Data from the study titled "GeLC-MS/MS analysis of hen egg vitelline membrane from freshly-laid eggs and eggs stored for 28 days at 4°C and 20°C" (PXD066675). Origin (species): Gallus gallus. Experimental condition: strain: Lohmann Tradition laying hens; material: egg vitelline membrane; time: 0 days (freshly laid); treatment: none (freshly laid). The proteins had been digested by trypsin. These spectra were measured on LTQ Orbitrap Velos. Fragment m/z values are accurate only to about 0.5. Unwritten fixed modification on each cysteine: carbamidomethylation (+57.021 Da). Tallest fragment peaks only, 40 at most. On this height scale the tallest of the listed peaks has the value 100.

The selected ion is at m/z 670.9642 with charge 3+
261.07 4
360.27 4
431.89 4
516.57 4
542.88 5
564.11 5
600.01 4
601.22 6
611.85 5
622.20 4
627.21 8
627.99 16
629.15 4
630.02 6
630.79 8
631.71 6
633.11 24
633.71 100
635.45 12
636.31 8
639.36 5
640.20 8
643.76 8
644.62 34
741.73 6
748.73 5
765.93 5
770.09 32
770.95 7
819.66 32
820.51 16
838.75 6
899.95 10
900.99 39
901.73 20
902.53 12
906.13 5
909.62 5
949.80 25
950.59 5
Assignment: IPYVGCFHGANETTCER (fairly high, 90%)
Modifications: only the fixed ones; Molecular formula: C85H127N25O28S2; Backbone bonds with an ion: 4 of 16; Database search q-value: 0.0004; From protein: HEP21 secreted LY6/PLAUR domain containing, MHCB region (HEP21, E6N1V2); Protein positions: 29-45; Organism: Gallus gallus; Neutral mass: 2009.871 Da; Residues whose order the peaks leave open: G5-R17
Fragment annotation: 770.09 y13++, 819.66 y14++, 900.99 y15++, 949.80 y16++, 633.71 y16+++